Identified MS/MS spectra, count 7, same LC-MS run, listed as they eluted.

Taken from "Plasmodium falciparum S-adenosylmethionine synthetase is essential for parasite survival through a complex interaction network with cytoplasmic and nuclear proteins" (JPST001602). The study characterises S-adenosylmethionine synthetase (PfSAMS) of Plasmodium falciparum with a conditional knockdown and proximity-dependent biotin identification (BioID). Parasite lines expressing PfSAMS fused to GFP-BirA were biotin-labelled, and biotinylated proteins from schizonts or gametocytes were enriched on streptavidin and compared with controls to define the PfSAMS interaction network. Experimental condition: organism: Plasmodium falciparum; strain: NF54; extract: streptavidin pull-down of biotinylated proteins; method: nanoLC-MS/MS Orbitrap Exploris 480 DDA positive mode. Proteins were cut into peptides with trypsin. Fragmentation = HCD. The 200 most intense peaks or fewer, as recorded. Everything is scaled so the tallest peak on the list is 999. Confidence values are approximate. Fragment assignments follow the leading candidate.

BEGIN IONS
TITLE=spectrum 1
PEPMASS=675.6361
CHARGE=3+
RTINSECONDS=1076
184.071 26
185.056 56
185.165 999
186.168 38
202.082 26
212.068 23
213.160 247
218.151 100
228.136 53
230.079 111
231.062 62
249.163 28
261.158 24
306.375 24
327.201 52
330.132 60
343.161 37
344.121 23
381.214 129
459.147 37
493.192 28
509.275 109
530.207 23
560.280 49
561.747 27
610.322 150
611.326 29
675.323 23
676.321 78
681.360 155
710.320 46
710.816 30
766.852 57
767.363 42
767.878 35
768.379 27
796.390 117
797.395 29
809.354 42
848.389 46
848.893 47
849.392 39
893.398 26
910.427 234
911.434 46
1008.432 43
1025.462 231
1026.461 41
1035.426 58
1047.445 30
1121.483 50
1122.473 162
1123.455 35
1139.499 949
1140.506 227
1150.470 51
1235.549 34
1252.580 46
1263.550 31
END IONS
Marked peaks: 261.158: y2 +NK, 809.354: y7, 1047.445: y9 +TH, 710.320: y12++ +DKE, 766.852: y13++ +I, 848.389: y14++ +Y, 231.062: b2 +DD, 330.132: b3 +V, 493.192: b4 +Y, 710.816: y12++ M+1, 848.893: y14++ M+1, 849.392: y14++ M+2
First choice: DDVYIDKETHTNDMSNK, probability 90%
Looks chimeric with: VINDNDATQYAK (2+, m/z 676.33): 213.160: b2, 218.151: y2, 381.214: y3, 509.275: y4, 610.322: y5, 681.360: y6, 796.390: y7, 910.427: y8, 1025.462: y9, 1139.499: y10, 1252.580: y11

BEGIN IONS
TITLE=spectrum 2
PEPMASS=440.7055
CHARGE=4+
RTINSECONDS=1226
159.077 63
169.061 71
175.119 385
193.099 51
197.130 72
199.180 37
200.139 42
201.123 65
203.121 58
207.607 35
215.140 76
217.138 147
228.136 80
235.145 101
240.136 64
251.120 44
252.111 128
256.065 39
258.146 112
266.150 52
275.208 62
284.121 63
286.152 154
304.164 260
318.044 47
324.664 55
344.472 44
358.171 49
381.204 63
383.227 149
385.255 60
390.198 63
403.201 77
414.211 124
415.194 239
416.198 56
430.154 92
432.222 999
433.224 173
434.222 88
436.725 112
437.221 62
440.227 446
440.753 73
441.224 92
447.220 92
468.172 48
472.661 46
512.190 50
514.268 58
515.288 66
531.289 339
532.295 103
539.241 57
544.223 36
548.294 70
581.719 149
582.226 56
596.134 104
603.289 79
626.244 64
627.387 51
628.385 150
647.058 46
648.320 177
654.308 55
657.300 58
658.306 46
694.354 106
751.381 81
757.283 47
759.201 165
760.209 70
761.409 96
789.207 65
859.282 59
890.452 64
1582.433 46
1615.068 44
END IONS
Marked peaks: 275.208: y2 +KK, 648.320: y5 +DEE, 324.664: y5++, 761.409: y6 +L, 381.204: y6++, 890.452: y7 +E, 512.190: b4, 757.283: b6 +MN, 515.288: y4-H2O, 258.146: y4-H2O++, 436.725: y7-H2O++, 437.221: y7-NH3++
First choice: MNHEMNIELDEEKK, probability 90%

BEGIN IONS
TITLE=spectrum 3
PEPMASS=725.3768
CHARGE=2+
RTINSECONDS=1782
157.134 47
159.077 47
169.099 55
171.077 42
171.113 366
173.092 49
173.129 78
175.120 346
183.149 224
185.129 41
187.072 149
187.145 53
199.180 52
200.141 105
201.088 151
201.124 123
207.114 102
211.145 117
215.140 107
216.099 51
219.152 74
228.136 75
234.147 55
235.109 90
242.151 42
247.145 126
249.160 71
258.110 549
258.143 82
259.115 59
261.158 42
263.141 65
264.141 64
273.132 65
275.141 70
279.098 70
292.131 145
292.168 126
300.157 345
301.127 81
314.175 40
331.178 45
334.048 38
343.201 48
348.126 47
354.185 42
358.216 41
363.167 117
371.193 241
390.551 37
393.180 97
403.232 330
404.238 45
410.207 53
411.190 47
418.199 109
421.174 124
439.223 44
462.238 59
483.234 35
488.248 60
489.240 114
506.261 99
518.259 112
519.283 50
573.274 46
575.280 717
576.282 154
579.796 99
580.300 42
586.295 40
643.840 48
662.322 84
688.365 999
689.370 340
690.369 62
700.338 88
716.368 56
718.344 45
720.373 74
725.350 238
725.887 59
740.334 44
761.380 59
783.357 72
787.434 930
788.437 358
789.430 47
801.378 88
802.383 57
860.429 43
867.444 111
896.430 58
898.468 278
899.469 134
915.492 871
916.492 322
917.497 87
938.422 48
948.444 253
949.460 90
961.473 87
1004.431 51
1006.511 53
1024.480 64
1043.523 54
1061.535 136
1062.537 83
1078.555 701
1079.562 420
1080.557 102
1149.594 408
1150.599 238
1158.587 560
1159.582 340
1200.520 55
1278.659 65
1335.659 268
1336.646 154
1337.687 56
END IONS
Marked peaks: 439.223: y3 +YEK, 586.295: y4 +F, 700.338: y5 +N, 801.378: y6 +T, 948.444: y7 +F, 1061.535: y8 +L, 1158.587: y9 +P, 579.796: y9++, 643.840: y10++ +K, 292.168: b2 +YK, 506.261: b8++, 258.143: y2-H2O, 783.357: y6-H2O, 1043.523: y8-H2O, 275.141: b2-NH3, 716.368: p-H2O++, 580.300: y9++ M+1, 802.383: y6 M+1, 1062.537: y8 M+1, 1159.582: y9 M+1
First choice: YKPLFTNFYEK, probability 90%
Looks chimeric with: IGEAYQVLGDVER (2+, m/z 724.87): 171.113: b2, 175.120: y1, 300.157: b3, 371.193: b4, 403.232: y3, 518.259: y4, 575.280: y5, 688.365: y6, 761.380: b7, 787.434: y7, 915.492: y8, 1078.555: y9, 1149.594: y10, 1335.659: y12

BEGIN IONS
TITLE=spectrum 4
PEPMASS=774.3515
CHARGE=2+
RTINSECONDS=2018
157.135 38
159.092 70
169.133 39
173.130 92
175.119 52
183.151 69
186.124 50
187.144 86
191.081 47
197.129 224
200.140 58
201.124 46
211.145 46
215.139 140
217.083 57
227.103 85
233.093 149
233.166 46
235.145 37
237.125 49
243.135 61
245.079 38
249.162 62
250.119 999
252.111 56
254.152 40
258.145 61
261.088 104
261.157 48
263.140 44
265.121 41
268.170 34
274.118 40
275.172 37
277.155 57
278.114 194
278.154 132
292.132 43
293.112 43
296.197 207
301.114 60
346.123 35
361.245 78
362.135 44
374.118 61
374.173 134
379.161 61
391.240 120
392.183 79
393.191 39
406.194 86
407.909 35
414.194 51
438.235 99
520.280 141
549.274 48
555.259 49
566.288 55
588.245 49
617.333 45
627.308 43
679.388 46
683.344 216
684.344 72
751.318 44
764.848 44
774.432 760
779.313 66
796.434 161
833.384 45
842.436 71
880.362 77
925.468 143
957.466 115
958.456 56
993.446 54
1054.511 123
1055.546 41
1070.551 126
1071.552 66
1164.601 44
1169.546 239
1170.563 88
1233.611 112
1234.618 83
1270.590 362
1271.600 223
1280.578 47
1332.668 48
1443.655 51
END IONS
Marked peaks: 278.154: y2 +MK, 391.240: y3 +L, 520.280: y4 +E, 683.344: y5 +Y, 796.434: y6 +L, 925.468: y7 +E, 1054.511: y8 +E, 1169.546: y9 +D, 1270.590: y10 +T, 278.114: b2 +NY, 379.161: b3 +T, 261.088: b2-NH3, 362.135: b3-NH3, 250.119: a2, 346.123: int(TDE), 374.118: int(DEE), 374.173: int(ELM), 684.344: y5 M+1, 1271.600: y10 M+1
First choice: NYTDEELYELMK, probability 99%

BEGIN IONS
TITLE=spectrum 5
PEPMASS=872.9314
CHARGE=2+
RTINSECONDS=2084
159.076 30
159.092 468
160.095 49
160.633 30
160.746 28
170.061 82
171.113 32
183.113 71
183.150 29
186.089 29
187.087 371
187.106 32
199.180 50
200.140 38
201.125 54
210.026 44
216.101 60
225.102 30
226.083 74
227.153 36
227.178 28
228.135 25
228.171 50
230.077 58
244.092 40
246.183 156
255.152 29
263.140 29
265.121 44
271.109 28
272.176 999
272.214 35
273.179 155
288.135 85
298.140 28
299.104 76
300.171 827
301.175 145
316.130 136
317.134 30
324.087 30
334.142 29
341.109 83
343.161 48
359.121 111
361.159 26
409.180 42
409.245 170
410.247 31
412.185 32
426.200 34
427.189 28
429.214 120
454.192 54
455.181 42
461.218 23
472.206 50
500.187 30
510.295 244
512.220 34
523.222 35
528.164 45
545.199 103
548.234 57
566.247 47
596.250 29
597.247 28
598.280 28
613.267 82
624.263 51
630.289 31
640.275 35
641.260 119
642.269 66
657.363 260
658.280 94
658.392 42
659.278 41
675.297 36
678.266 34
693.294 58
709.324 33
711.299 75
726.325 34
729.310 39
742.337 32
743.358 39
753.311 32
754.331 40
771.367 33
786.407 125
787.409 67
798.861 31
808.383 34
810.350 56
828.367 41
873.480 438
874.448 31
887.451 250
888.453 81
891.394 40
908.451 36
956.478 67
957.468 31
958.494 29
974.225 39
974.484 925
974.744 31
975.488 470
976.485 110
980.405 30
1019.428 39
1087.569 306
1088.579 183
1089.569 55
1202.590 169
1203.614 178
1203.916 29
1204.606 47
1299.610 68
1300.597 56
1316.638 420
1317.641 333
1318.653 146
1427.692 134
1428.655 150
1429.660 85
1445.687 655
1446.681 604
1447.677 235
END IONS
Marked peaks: 246.183: y2 +VK, 409.245: y3 +Y, 510.295: y4 +T, 657.363: y5 +F, 786.407: y6 +E, 887.451: y7 +T, 974.484: y8 +S, 1087.569: y9 +I, 1202.590: y10 +D, 1316.638: y11 +N, 1445.687: y12 +E, 300.171: b2 +LW, 429.214: b3 +E, 658.280: b5 +ND, 771.367: b6 +I, 228.171: y2-H2O, 956.478: y8-H2O, 957.468: y8-NH3, 1299.610: y11-NH3, 1427.692: y12-H2O, 1428.655: y12-NH3, 640.275: b5-H2O, 641.260: b5-NH3, 754.331: b6-NH3, 272.176: a2, 630.289: a5, 183.113: int(IS-H2O), 201.125: int(IS), 226.083: int(EN-H2O), 230.077: int(ND), 244.092: int(EN), 263.140: int(YV), 265.121: int(TY), 288.135: int(WE-CO), 316.130: int(WE), 341.109: int(END-H2O), 343.161: int(NDI), 359.121: int(END), 412.185: int(FTY), 472.206: int(ENDI), 545.199: int(WEND), 159.092: Imm-W, 160.095: Imm-W M+1, 273.179: a2 M+1, 301.175: b2 M+1, 317.134: int(WE) M+1, 410.247: y3 M+1, 659.278: b5 M+1, 787.409: y6 M+1, 888.453: y7 M+1, 975.488: y8 M+1, 976.485: y8 M+2, 1088.579: y9 M+1, 1317.641: y11 M+1, 1318.653: y11 M+2, 1429.660: y12-NH3 M+1, 1446.681: y12 M+1, 1447.677: y12 M+2
First choice: LWENDISTEFTYVK, probability 98%

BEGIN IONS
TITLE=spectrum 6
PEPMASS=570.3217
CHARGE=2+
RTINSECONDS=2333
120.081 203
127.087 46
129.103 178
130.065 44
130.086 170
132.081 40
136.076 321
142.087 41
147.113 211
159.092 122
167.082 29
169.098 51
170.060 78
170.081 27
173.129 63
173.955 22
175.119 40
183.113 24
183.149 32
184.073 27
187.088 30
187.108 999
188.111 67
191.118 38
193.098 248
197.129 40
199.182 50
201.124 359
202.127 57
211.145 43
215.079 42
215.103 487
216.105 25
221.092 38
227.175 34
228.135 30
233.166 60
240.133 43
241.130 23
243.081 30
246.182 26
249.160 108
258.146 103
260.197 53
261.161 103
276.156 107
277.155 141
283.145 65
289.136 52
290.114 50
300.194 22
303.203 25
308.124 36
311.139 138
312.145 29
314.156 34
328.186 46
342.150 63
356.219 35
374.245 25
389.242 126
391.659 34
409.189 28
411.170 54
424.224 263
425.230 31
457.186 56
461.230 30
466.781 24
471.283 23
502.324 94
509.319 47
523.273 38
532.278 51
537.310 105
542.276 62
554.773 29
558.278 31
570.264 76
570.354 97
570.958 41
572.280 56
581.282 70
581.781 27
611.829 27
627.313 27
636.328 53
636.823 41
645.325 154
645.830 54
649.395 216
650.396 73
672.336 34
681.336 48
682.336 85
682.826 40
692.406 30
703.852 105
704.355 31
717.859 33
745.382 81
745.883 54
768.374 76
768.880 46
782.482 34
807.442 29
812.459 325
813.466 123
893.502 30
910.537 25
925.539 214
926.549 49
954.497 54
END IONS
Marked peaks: 147.113: y1 +K, 276.156: y2 +E, 389.242: y3 +I, 502.324: y4 +L, 649.395: y5 +F, 812.459: y6 +Y, 925.539: y7 +I, 215.103: b2 +DV, 328.186: b3 +I, 129.103: y1-H2O, 130.086: y1-NH3, 258.146: y2-H2O, 187.108: a2, 300.194: a3, 199.182: int(LI-CO), 227.175: int(LI), 233.166: int(FL-CO), 249.160: int(IY-CO), 261.161: int(FL), 277.155: int(IY), 283.145: int(YF-CO), 311.139: int(YF), 356.219: int(LIE), 374.245: int(FLI), 424.224: int(IYF), 537.310: int(IYFL), 120.081: Imm-F, 136.076: Imm-Y, 188.111: a2 M+1, 216.105: b2 M+1, 312.145: int(YF) M+1, 425.230: int(IYF) M+1, 650.396: y5 M+1, 813.466: y6 M+1, 926.549: y7 M+1
First choice: DVIYFLIEK, probability 99%

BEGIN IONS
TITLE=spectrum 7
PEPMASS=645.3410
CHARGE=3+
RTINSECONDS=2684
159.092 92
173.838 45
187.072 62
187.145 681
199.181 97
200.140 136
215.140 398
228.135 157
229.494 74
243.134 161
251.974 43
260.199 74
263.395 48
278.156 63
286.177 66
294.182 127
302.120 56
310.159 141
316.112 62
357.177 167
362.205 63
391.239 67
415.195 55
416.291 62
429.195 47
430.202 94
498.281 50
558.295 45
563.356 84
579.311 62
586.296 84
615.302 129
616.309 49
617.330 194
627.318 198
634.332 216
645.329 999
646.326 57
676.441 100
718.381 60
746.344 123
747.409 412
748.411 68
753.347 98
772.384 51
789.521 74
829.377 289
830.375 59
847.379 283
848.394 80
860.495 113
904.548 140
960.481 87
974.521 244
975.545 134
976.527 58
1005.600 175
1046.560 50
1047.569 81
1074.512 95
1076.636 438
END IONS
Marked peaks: 278.156: y2 +MK, 391.239: y3 +L, 634.332: y5 +NE, 747.409: y6 +I, 860.495: y7 +L, 974.521: y8 +N, 615.302: b5, 746.344: b6 +M, 847.379: b7 +T, 960.481: b8 +I, 1074.512: b9 +N, 772.384: b13++, 829.377: b7-H2O, 415.195: b7-H2O++, 357.177: int(INE), 616.309: b5 M+1, 748.411: y6 M+1, 830.375: b7-H2O M+1
First choice: KELEDMTINLINELMK, probability 99%
Looks chimeric with: TLATDILFGVIK (2+, m/z 645.89): 215.140: b2, 260.199: y2, 286.177: b3, 416.291: y4, 563.356: y5, 676.441: y6, 904.548: y8, 1005.600: y9, 1076.636: y10